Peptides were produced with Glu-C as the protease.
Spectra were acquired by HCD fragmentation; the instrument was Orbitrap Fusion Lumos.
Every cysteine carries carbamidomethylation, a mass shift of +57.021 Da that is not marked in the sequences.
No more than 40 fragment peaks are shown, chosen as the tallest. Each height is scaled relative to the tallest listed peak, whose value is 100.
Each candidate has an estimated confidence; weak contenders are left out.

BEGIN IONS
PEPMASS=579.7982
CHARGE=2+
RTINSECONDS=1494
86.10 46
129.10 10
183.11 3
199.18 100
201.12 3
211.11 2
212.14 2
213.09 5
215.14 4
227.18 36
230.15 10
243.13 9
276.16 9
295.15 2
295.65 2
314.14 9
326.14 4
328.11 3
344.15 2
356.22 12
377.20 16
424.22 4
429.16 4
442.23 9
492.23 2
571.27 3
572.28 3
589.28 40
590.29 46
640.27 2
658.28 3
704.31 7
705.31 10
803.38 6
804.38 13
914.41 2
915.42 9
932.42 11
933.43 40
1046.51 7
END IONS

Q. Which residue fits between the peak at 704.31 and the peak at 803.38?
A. The match is valine (V): gap 99.07, residue mass 99.07.

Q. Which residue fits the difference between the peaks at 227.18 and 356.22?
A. The distance between the peaks is 129.04, which fits the residue mass of glutamate (E), 129.04.

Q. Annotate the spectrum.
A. [(86.10, "immonium L/I"), (199.18, "a2"), (212.14, "TK-H2O internal"), (213.09, "DP internal"), (215.14, "IE-CO internal"), (227.18, "b2"), (230.15, "TK internal"), (243.13, "IE internal"), (276.16, "y2"), (295.15, "y5++"), (314.14, "PDT internal"), (328.11, "DPD internal"), (344.15, "y6-NH3++"), (356.22, "b3"), (377.20, "y3"), (429.16, "DPDT internal"), (442.23, "PDTK internal"), (492.23, "y4"), (571.27, "y5-H2O"), (589.28, "y5"), (704.31, "y6"), (803.38, "y7"), (914.41, "y8-H2O"), (932.42, "y8")]

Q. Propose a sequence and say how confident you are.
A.
1. IIEVDPDTKE (99%)

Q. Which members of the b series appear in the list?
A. b2 and b3.

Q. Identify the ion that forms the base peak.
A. The ion a2 accounts for m/z 199.18: the first 2 residues (II), charge 1+, minus CO.

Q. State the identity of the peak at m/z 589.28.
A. At m/z 589.28: y5, corresponding to the last 5 residues (PDTKE), charge 1+.

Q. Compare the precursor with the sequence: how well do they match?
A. The computed m/z is 579.7981; the error is therefore +0.2 ppm.